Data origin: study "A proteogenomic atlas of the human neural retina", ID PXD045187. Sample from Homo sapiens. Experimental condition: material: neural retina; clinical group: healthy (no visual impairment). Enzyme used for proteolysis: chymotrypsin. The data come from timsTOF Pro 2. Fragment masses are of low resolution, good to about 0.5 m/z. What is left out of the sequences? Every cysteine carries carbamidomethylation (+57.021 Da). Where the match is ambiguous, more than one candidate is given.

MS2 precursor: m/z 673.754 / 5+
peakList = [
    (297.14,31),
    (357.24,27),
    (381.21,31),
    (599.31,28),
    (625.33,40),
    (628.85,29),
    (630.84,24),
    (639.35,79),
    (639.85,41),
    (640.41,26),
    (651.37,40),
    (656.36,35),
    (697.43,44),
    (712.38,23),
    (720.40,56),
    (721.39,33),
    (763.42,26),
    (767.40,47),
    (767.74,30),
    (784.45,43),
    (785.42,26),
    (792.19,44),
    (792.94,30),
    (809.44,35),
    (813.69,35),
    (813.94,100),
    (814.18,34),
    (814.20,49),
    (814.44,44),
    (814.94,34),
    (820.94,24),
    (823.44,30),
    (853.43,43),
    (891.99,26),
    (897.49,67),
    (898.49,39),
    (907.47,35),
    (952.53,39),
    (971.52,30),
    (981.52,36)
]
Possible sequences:
1) [+42.0106]-ASGNARIGKPAPDFKATAVVDGAFKEVKLSDY (35%)
Neutral mass: 3363.734 Da
Identified fragments:
297.14 → y2+
599.31 → b6+
625.33 → y5+
628.85 → y11++
639.35 → b13++
712.38 → b7+
767.40 → y21+++
820.94 → y15++
823.44 → y23+++
853.43 → y7+
897.49 → b9+
971.52 → y18++
981.52 → y8+